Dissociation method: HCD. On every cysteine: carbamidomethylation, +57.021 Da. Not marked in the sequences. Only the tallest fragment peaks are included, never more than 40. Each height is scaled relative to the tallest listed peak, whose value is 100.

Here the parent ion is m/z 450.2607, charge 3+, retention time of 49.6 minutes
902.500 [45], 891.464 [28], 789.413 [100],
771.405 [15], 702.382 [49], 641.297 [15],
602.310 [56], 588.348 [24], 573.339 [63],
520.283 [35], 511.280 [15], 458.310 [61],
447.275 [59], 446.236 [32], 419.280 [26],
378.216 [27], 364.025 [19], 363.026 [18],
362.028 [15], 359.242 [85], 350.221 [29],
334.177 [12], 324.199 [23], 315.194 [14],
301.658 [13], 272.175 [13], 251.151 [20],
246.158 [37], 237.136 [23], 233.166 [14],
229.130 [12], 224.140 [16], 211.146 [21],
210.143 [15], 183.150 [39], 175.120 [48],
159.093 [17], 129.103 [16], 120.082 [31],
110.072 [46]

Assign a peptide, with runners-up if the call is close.
PLVHLSEDVIAR (99%)

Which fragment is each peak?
{"110.072": "H immonium", "175.120": "y(1)", "183.150": "a(2)", "211.146": "b(2)", "224.140": "b(4)++", "229.130": "y(2)-NH3", "237.136": "int VH", "246.158": "y(2)", "251.151": "int HL", "315.194": "b(6)-H2O++", "324.199": "b(6)++", "350.221": "int LVH", "359.242": "y(3)", "419.280": "a(4)", "446.236": "b(8)++", "447.275": "b(4)", "458.310": "y(4)", "511.280": "y(9)-H2O++", "520.283": "y(9)++", "573.339": "y(5)", "702.382": "y(6)", "771.405": "y(7)-H2O", "789.413": "y(7)", "891.464": "b(8)", "902.500": "y(8)"}

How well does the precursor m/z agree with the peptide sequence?
The expected m/z is 450.2576, making the error +6.8 ppm.

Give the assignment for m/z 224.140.
The peak at m/z 224.140 belongs to b(4)++, i.e. the first 4 residues (PLVH), charge 2+.